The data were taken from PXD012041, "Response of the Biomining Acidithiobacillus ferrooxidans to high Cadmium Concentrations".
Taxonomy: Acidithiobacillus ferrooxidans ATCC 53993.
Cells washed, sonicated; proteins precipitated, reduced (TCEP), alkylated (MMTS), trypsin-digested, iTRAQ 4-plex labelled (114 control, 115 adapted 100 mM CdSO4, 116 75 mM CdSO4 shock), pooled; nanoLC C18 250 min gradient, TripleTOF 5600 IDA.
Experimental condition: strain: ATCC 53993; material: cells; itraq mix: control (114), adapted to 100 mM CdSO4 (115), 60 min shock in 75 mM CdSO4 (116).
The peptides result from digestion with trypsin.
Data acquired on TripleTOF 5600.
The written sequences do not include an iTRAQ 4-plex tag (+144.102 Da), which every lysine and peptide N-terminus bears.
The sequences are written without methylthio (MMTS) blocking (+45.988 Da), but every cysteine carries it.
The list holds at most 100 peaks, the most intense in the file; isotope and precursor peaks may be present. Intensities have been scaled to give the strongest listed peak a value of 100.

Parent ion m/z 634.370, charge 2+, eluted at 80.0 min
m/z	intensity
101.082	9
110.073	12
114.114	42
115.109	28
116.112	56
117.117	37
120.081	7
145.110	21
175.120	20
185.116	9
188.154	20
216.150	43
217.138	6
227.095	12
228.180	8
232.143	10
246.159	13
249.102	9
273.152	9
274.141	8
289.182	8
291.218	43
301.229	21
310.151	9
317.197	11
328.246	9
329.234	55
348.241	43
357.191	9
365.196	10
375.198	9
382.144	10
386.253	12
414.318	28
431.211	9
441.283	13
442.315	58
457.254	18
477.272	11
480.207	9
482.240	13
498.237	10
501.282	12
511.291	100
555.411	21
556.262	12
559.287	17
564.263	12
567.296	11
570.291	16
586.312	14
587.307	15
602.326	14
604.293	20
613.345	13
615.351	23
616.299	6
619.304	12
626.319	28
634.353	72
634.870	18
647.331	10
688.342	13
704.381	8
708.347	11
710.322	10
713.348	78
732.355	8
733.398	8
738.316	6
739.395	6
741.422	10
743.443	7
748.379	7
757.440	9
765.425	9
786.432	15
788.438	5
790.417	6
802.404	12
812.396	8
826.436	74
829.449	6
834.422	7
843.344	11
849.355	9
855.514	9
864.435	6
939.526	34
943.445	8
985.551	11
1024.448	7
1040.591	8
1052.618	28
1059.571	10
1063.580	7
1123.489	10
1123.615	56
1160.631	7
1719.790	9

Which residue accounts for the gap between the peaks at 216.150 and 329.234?
That is a gap of 113.084, so it matches leucine or isoleucine (L/I) (residue mass 113.084).

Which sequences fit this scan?
ALLLSDYGK (99%)

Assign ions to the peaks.
114.114 (tag reporter), 115.109 (tag reporter), 116.112 (tag reporter), 117.117 (tag reporter), 145.110 (cleaved tag), 188.154 (a1), 216.150 (b1), 291.218 (y1), 329.234 (b2), 348.241 (y2), 414.318 (a3), 442.315 (b3), 511.291 (y3), 626.319 (y4), 713.348 (y5), 826.436 (y6), 939.526 (y7), 1052.618 (y8)

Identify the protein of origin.
D-glycero-beta-D-manno-heptose-7-phosphate kinase (rfaE1, A0A2W1KRB0), residues 153 to 161; number of other genes with the same peptide: 1.

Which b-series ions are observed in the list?
b1, b2 and b3.

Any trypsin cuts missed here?
Missed sites: 0.